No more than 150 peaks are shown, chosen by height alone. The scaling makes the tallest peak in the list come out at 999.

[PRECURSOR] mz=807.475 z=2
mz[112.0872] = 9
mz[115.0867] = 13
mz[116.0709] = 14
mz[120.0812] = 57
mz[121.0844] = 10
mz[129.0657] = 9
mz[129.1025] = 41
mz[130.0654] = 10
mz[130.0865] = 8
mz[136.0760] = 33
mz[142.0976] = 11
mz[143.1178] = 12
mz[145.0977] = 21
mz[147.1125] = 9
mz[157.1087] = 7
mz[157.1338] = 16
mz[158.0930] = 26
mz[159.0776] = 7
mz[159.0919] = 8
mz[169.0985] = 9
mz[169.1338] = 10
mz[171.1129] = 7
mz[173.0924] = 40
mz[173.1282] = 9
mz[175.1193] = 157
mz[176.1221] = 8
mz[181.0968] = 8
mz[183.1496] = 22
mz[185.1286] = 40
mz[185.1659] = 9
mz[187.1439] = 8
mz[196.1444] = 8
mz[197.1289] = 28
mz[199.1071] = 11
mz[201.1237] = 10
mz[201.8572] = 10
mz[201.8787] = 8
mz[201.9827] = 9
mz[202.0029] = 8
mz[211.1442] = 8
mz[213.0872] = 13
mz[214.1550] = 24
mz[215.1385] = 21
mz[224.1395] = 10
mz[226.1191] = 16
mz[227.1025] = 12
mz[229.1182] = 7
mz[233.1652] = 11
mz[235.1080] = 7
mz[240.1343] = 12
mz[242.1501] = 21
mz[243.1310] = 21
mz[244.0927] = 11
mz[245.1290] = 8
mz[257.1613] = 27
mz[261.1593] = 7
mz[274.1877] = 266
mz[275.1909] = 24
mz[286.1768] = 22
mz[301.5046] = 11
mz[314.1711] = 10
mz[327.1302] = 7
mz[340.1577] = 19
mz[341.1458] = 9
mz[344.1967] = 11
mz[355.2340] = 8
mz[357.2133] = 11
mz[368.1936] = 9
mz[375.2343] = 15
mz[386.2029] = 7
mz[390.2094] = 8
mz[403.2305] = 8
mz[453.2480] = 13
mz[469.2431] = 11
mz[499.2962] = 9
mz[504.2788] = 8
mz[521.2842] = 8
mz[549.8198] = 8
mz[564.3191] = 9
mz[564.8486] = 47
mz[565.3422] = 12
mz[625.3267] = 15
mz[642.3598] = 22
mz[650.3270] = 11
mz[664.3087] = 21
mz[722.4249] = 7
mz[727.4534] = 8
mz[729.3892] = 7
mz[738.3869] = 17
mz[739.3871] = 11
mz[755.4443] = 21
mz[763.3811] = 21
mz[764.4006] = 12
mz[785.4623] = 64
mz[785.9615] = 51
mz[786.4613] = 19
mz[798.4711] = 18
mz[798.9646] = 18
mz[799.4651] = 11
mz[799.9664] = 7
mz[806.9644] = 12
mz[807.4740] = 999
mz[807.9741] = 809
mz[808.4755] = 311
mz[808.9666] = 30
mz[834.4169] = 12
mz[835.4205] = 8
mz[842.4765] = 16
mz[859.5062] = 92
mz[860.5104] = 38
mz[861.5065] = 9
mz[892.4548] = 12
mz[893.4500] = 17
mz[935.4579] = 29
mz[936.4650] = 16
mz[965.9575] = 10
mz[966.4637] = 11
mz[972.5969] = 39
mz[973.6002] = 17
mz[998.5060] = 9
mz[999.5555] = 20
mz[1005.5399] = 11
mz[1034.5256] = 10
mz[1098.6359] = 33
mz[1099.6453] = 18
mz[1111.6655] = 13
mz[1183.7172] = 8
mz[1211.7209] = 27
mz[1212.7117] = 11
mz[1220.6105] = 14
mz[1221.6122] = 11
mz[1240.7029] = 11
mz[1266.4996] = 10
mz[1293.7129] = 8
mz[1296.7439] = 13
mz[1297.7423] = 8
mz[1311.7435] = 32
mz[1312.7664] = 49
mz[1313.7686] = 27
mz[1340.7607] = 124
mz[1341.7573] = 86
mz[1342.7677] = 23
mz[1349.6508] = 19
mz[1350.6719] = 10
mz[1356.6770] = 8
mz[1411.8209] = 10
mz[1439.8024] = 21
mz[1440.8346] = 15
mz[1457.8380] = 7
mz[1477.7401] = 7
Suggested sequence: TAIAERIPFVIEVR
Estimated probability: 99%
Bond coverage: 11 of 13; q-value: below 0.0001; Protein: S8 family serine peptidase (OGH68_12015, A0ABY6I573); Residues: 359-372; Stretches of unproven order: T1-A2, P8-F9
Peaks accounted for:
112.09,imm. R-NH3
120.08,imm. F
121.08,imm. F isotope
145.10,a(2)
157.11,y(1)-H2O
157.13,internal-AI-CO
158.09,y(1)-NH3
173.09,b(2)
175.12,y(1)
176.12,y(1) isotope
183.15,internal-IP-CO
185.13,internal-AI
201.12,internal-EV-CO
211.14,internal-IP
229.12,internal-EV
245.13,internal-PF
257.16,y(2)-NH3
274.19,y(2)
275.19,y(2) isotope
286.18,b(3)
314.17,internal-IAE
344.20,internal-PFV
357.21,b(4)
386.20,y(3)-NH3
403.23,y(3)
549.82,b(10)++
564.85,y(9)++
625.33,b(6)-NH3
642.36,b(6)
755.44,b(7)
798.47,precursor-H2O++
807.47,precursor++
807.97,precursor++ isotope
808.48,precursor++ 2nd isotope
842.48,y(7)-NH3
859.51,y(7)
860.51,y(7) isotope
861.51,y(7) 2nd isotope
972.60,y(8)
973.60,y(8) isotope
999.56,b(9)
1098.64,b(10)
1099.65,b(10) isotope
1111.67,y(9)-NH3
1183.72,a(11)
1211.72,b(11)
1240.70,y(10)-NH3
1311.74,y(11)-NH3
1312.77,a(12)
1313.77,a(12) isotope
1340.76,b(12)
1341.76,b(12) isotope
1342.77,b(12) 2nd isotope

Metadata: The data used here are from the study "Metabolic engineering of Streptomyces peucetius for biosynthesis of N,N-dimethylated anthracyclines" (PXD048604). Sample species: Streptomyces peucetius subsp. caesius. The proteins had been digested by trypsin. Fragmentation was carried out by HCD, with Q Exactive HF as the instrument.